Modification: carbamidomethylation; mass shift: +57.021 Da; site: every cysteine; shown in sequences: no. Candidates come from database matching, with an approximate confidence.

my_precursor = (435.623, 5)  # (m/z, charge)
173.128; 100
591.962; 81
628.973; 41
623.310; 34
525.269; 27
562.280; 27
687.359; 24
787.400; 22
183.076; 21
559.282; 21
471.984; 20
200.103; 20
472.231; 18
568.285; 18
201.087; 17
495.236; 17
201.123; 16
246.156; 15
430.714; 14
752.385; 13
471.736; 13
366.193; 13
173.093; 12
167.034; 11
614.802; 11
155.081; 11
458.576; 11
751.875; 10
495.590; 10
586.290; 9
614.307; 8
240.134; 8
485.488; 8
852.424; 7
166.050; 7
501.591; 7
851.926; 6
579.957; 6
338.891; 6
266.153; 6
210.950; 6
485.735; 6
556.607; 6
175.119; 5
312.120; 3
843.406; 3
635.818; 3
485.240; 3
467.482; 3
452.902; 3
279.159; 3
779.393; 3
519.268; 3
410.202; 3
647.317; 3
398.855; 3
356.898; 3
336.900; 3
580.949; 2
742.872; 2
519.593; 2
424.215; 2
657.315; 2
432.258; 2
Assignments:
175.119 y1
246.156 y2
266.153 y4(2+)
366.193 y6(2+)
430.714 y7(2+)
495.236 y8(2+)
559.282 y9(2+)
623.310 y10(2+)
687.359 y11(2+)
458.576 y11(3+)
751.875 y12(2+)
501.591 y12(3+)
787.400 y13(2+)
525.269 y13(3+)
851.926 y14(2+)
568.285 y14(3+)
591.962 y15(3+)
201.123 b2
614.307 y10-18(2+)
614.802 y10-17(2+)
742.872 y12-18(2+)
173.128 a2
173.093 internal AE-28
183.076 internal AE-18
200.103 internal AQ
201.087 internal AE
852.424 y14(2+) isotope
Suggested sequence: SLAQAEAEKQKEEAEREAR at M+1
Conf.: fairly confident, 90%
PTMs: none | Formula: C88H149N29O35 | Share of listed intensity explained: 66% | Bonds covered: 14 of 18 | Organism: Homo sapiens | Precursor neutral mass: 2173.079 Da (M+1 peak) | Stretches of unproven order: S1-L2, A3-Q4, A14-E15, R16-E17

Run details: Sample origin: Homo sapiens. Recorded for this sample: material: extracellular vesicles from monocyte-derived macrophages. Digestion was done with trypsin. Precursors were fragmented using HCD.